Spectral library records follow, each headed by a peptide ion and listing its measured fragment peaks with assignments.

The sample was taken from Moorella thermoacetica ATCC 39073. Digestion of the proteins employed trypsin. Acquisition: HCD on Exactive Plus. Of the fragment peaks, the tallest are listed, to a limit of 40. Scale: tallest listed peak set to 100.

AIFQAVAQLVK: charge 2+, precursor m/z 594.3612
84.04 = 5.6 imm Q-17,
84.08 = 7.6 imm K-17,
86.10 = 60.3 imm L/I,
91.06 = 6.1,
110.07 = 10.7,
120.08 = 100.0 imm F,
129.10 = 12.1 y(1)-18,
130.09 = 5.6 y(1)-17,
136.08 = 8.4,
147.11 = 13.2 y(1),
157.13 = 56.3 a(2),
165.10 = 20.6,
175.12 = 11.9,
183.15 = 11.0,
185.13 = 28.2 b(2),
200.10 = 6.2 QA internal,
211.14 = 7.9,
246.18 = 6.3 y(2),
259.11 = 6.1,
276.13 = 26.3 FQ internal,
285.01 = 8.3,
288.20 = 8.1,
299.17 = 6.5 QAV internal,
313.19 = 5.8 AQL internal,
347.17 = 8.8 FQA internal,
355.07 = 17.4,
356.07 = 24.1,
359.26 = 6.6 y(3),
419.76 = 7.4,
483.29 = 5.8,
487.32 = 5.5 y(4),
558.36 = 16.3 y(5),
603.31 = 14.0,
657.43 = 14.9 y(6),
704.35 = 16.5,
728.46 = 40.9 y(7),
839.50 = 11.0 y(8)-17,
856.52 = 9.8 y(8),
866.38 = 6.7,
1003.59 = 13.5 y(9)
Posterior probability: 0.99

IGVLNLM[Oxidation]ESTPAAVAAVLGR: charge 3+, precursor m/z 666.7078
141.10 = 10.7 PA-28 internal,
143.12 = 7.7 a(2),
149.04 = 5.8,
167.05 = 7.0,
169.10 = 20.2 PA internal,
171.11 = 10.8 b(2),
175.12 = 10.9 y(1),
183.15 = 4.8,
225.04 = 10.6,
232.14 = 9.7 y(2),
239.09 = 10.1,
240.13 = 18.8 PAA internal,
242.15 = 6.9 AAV internal,
270.18 = 9.4 b(3),
285.01 = 7.2,
299.06 = 7.0,
311.21 = 5.5,
339.20 = 5.2 PAAV internal,
341.02 = 11.7,
345.22 = 10.0 y(3),
355.07 = 24.7,
359.03 = 100.0,
429.09 = 21.3,
444.29 = 20.8 y(4),
462.78 = 11.9 y(10)^2+,
497.31 = 5.9 b(5),
515.33 = 43.5 y(5),
528.77 = 9.6,
586.37 = 71.5 y(6),
614.29 = 6.9,
685.43 = 28.4 y(7),
706.35 = 5.2,
756.47 = 29.0 y(8),
764.41 = 6.5,
827.51 = 16.1 y(9),
886.46 = 7.3 b(8),
924.56 = 39.9 y(10),
1038.53 = 5.3,
1056.53 = 11.3 b(10)-18,
1074.55 = 10.2 b(10)
Posterior probability: 0.99

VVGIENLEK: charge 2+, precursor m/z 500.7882
69.86 = 4.1,
70.07 = 10.8,
72.08 = 98.7 imm V,
84.05 = 6.2 imm E-18,
84.08 = 14.1 imm K-17,
86.10 = 31.3 imm L/I,
102.06 = 5.5 imm E,
110.07 = 4.0,
115.09 = 3.1,
120.08 = 12.6,
129.10 = 22.7 y(1)-18,
130.09 = 6.5 y(1)-17,
136.08 = 3.3,
141.07 = 4.3,
143.12 = 8.2 GI-28 internal,
147.11 = 11.8 y(1),
159.08 = 5.3,
171.11 = 3.8 GI internal,
171.15 = 100.0 a(2),
175.12 = 6.3,
187.07 = 7.3,
199.14 = 26.6 b(2),
211.14 = 3.7,
244.09 = 3.9 EN internal,
256.17 = 6.1 b(3),
258.15 = 3.8 y(2)-18,
262.14 = 3.1,
272.17 = 3.1,
276.16 = 4.4 y(2),
316.11 = 3.3,
389.24 = 4.5 y(3),
414.20 = 3.9 GIEN internal,
503.28 = 7.4 y(4),
527.28 = 4.6,
585.36 = 5.5,
586.39 = 4.8,
632.33 = 10.0 y(5),
745.41 = 3.3 y(6),
802.43 = 50.9 y(7),
901.50 = 5.7 y(8)
Posterior probability: 0.99

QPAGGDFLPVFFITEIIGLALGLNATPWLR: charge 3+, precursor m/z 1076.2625
344.20 = 22.6 PVF internal,
491.26 = 16.0 PVFF internal,
509.20 = 27.8 b(6)-17,
565.29 = 32.2,
571.33 = 100.0 y(4),
638.82 = 30.6,
654.66 = 10.8,
656.27 = 24.5 b(7)-17,
672.38 = 28.6 y(5),
682.43 = 11.4,
687.38 = 10.8,
695.36 = 23.0,
716.70 = 9.8,
736.88 = 35.3,
737.87 = 15.4,
743.42 = 14.8 y(6),
744.45 = 10.4,
744.72 = 9.9,
745.88 = 12.0,
769.35 = 16.4 b(8)-17,
772.24 = 10.5,
772.48 = 9.9,
786.38 = 31.9 b(8),
801.40 = 34.2,
857.46 = 29.5 y(7),
866.94 = 11.7,
924.33 = 13.3,
970.55 = 24.9 y(8),
982.49 = 23.8 b(10),
1027.57 = 85.1 y(9),
1055.65 = 12.9,
1129.57 = 34.3 b(11),
1140.65 = 38.6 y(10),
1211.69 = 29.5 y(11),
1276.63 = 18.5 b(12),
1324.77 = 9.2 y(12),
1325.78 = 10.5 y(12) M+1,
1381.80 = 33.6 y(13),
1390.72 = 9.5,
1494.87 = 12.8 y(14)
Posterior probability: 0.99